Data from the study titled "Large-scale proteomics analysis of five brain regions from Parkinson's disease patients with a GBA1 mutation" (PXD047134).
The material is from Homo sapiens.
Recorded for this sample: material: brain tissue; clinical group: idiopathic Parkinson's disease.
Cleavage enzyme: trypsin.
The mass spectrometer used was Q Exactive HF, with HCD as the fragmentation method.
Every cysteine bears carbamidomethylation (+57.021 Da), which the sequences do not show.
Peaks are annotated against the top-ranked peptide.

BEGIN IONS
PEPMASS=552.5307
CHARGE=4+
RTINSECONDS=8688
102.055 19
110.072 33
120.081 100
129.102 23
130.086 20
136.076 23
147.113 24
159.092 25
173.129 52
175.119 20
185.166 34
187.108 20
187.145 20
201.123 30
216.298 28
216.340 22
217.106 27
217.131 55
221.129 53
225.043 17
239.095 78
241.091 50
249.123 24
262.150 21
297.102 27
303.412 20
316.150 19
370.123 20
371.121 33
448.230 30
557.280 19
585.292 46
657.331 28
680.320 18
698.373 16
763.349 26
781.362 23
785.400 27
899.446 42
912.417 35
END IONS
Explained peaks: 175.119 y1+ | 262.150 y2+ | 448.230 y3+ | 585.292 y4+ | 698.373 y5+ | 785.400 y6+ | 899.446 y7+ | 557.280 y9++ | 657.331 y11++ | 680.320 b6+ | 781.362 b7+ | 763.349 b7-H2O+ | 129.102 a2+ | 316.150 internal SLD | 102.055 imm E | 110.072 imm H | 159.092 imm W
Leading candidate: VGHWAETLSLDVNSIHWSR - 99%
Modified residues: none; Molecular formula: C99H147N29O29; Calculated mass: 2206.0919 Da; Error: +0.8 ppm; Matched intensity: 35%; Bond coverage: 11 of 18; Protein: Metabotropic glutamate receptor 3 (GRM3, Q14832); Location: 483-501; Organism: Homo sapiens